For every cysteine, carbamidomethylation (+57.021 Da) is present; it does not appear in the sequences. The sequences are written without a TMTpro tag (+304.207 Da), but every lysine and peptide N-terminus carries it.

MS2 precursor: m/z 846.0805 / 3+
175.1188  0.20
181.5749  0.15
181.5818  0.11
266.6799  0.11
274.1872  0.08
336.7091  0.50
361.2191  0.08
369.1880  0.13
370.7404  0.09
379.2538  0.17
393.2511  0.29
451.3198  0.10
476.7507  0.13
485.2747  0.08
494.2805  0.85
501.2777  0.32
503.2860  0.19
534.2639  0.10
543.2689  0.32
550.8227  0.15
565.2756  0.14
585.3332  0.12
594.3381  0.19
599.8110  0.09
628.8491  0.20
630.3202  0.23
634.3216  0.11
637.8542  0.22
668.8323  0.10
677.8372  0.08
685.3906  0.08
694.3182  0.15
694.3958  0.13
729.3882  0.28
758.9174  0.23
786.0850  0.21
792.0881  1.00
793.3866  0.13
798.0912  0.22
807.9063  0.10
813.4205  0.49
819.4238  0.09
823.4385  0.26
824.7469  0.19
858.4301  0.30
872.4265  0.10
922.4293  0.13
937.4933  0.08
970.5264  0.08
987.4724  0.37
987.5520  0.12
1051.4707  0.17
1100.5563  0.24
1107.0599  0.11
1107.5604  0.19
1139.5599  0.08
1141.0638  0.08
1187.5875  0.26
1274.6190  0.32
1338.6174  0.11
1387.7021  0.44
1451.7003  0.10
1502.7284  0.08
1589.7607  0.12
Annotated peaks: y1+ 175.1188 | y2+ 274.1872 | y3+ 361.2191 | y5+ 565.2756 | y6+ 694.3182 | y7+ 793.3866 | y8+ 922.4293 | y9+ 1051.4707 | y12+ 1338.6174 | y13+ 1451.7003 | b2++ 266.6799 | b7++ 543.2689 | b8++ 599.8110 | b12++ 807.9063 | b13++ 872.4265 | y5-CH4SO+ 501.2777 | y6-CH4SO+ 630.3202 | y7-CH4SO+ 729.3882 | y8-CH4SO+ 858.4301 | y9-CH4SO+ 987.4724 | y10-CH4SO+ 1100.5563 | y11-CH4SO+ 1187.5875 | y12-CH4SO+ 1274.6190 | y13-CH4SO+ 1387.7021 | y14-CH4SO+ 1502.7284 | y15-CH4SO+ 1589.7607 | b4-H3PO4++ 336.7091 | b5-H3PO4++ 393.2511 | b6-H2O++ 476.7507 | b7-H3PO4+ 987.5520 | b7-H3PO4++ 494.2805 | b7-H2O++ 534.2639 | b8-H3PO4++ 550.8227 | b9-H3PO4++ 594.3381 | b9-H2O++ 634.3216 | b10-H3PO4++ 637.8542 | b10-H2O++ 677.8372 | b11-H3PO4++ 694.3958 | b12-H3PO4++ 758.9174 | b13-H3PO4++ 823.4385 | b15-H3PO4++ 937.4933 | precursor-H3PO4+++ 813.4205 | precursor-CH4SO+++ 824.7469
Leading candidate: ARAS[Phospho]LSDLSSLEEVEGM[Oxidation]SVR
Match probability: 0.99
Modifications: phosphorylation on S4 and oxidation on M17
Chemical formula: C95[13C]7H176N27[15N]2O41PS
Precursor mass error: -0.6 ppm
Matched intensity: 72%
Backbone bonds with an ion: 11 of 19
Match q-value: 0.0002
Protein match: E3 ubiquitin-protein ligase RNF34 (Rnf34, Q99KR6)
Residues: 255-274
Species: Mus musculus
Neutral mass: 2535.220 Da
Order taken from the database: A1-R2, A3-D7, S9-L11, G16-M17

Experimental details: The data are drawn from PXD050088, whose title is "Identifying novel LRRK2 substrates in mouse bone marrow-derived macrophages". Taxonomy: Mus musculus. The study asks how the Parkinson's disease-linked LRRK2 G2019S variant, and a kinase-dead D1994A mutant, change LRRK2 substrate phosphorylation in mouse bone marrow-derived macrophages after lysosomal damage. Wild-type and mutant macrophages, untreated or treated with LLOMe, were compared by TMTpro 16-plex proteomics and phosphoproteomics with four replicates per condition. Recorded for this sample: material: bone marrow-derived macrophages. Digest: trypsin. Data were collected with HCD fragmentation on Orbitrap Eclipse.